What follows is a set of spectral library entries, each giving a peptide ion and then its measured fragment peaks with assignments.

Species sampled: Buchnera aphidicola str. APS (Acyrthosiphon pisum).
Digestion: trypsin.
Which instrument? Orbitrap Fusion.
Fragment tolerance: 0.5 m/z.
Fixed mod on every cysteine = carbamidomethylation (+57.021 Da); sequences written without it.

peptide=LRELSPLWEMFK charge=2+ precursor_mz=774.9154
120.18 : 89 = Imm-F
123.08 : 39
129.19 : 100
130.11 : 44
136.03 : 65
155.05 : 48
157.12 : 44
159.04 : 73 = Imm-W
169.11 : 64
171.11 : 43
173.18 : 40
183.22 : 61
185.15 : 61
197.14 : 40
199.18 : 63
201.17 : 55
211.17 : 50
217.07 : 52
230.11 : 58
233.24 : 66
243.16 : 46
244.07 : 64
283.09 : 51
294.34 : 41 = y2
295.22 : 40
299.22 : 44
313.20 : 39
314.24 : 39
316.32 : 60
325.44 : 41
340.23 : 53
355.40 : 46
357.15 : 84
369.25 : 40
388.25 : 43
395.40 : 48
402.24 : 47
425.25 : 39 = y3
445.38 : 42
450.51 : 40
451.31 : 45
459.13 : 49
498.28 : 40
507.90 : 55
512.38 : 39 = b4
541.36 : 55
554.29 : 44 = y4
599.52 : 44 = b5
615.86 : 41
624.38 : 59
628.37 : 98
674.35 : 44
676.00 : 70
681.42 : 50
731.33 : 42
756.41 : 47
766.49 : 40
768.54 : 40
809.53 : 78 = b7
833.00 : 42
893.74 : 47
939.74 : 39
981.56 : 44
1124.75 : 64 = b9
Conf.: confident

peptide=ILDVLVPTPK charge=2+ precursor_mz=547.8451
120.09 : 72
129.16 : 58 = y1-H2O
130.13 : 24
133.21 : 37
136.08 : 58
137.02 : 20
146.06 : 33
154.07 : 28
159.11 : 21
169.10 : 25
171.18 : 23
172.23 : 46
175.12 : 59
183.21 : 20
185.15 : 26
187.08 : 33
191.05 : 25
196.10 : 30
199.24 : 78 = a2
200.18 : 35
201.11 : 57
213.21 : 24
214.14 : 38
215.17 : 42
217.18 : 19
219.11 : 20
227.26 : 30 = b2
229.11 : 19
244.22 : 38 = y2
249.05 : 27
262.25 : 22
272.12 : 47
286.17 : 22
290.10 : 64
328.31 : 24
338.21 : 23
342.31 : 41 = b3
376.46 : 23
403.25 : 25
424.40 : 30
427.25 : 20
442.27 : 54 = y4
451.32 : 35
462.55 : 20
512.10 : 20
516.39 : 19
524.55 : 23
530.26 : 37
531.28 : 19
541.41 : 28 = y5
580.35 : 90
581.27 : 23
693.50 : 100
694.43 : 48
706.48 : 32
731.54 : 19
806.48 : 61
807.42 : 23
868.56 : 67 = y8
869.63 : 32 = y8 isotope
877.59 : 99
878.61 : 23
964.60 : 67
965.57 : 29
Conf.: confident

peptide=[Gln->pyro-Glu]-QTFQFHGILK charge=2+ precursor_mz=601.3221
120.07 : 91 = Imm-F
129.19 : 48 = y1-H2O
130.16 : 41
136.06 : 41
141.17 : 15
147.17 : 43 = y1
157.01 : 19
159.12 : 26
165.05 : 16
169.06 : 21
175.12 : 33
183.13 : 24
185.04 : 41 = a2
187.13 : 44
197.17 : 29
199.14 : 21
200.14 : 32
201.13 : 100
213.11 : 24 = b2
214.32 : 16
215.14 : 35
221.16 : 21
227.30 : 17
228.16 : 19
229.18 : 28
233.22 : 21
243.18 : 19 = y2-NH3
244.18 : 15
249.12 : 15
251.17 : 15
260.17 : 36 = y2
261.17 : 17
272.21 : 16
276.24 : 21
284.28 : 22 = y5^2+
313.10 : 16
327.21 : 17
341.31 : 18
342.33 : 22
344.24 : 18
377.18 : 19
386.25 : 16
426.49 : 25
430.35 : 33 = y4
455.04 : 17
487.72 : 16
543.49 : 17
567.50 : 17 = y5
583.02 : 29
584.08 : 18
592.87 : 20
595.89 : 15
612.84 : 19
658.44 : 48
659.40 : 26
706.52 : 15
714.48 : 42 = y6
772.53 : 23 = b6
829.48 : 35 = b7
886.75 : 26
887.54 : 19
888.72 : 16
942.52 : 29 = b8
974.55 : 20
Conf.: confident